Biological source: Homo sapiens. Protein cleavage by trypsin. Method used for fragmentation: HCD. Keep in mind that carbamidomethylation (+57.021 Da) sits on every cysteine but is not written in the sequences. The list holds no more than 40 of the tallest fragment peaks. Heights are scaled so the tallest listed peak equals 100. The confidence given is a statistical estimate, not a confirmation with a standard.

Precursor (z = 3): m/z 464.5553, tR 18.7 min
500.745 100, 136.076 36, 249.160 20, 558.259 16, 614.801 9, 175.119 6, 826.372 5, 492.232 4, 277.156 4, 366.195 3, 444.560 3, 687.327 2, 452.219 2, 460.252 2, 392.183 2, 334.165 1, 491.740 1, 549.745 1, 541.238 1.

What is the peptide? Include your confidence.
YLDPGDRDVADR (99%)

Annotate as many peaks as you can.
- 136.076: Imm-Y
- 175.119: y1
- 249.160: a2
- 277.156: b2
- 334.165: y9+++
- 366.195: y6++
- 392.183: b3
- 452.219: y8++
- 460.252: y4
- 491.740: y9-H2O++
- 492.232: y9-NH3++
- 500.745: y9++
- 541.238: internal PGDRD
- 549.745: y10-NH3++
- 558.259: y10++
- 614.801: y11++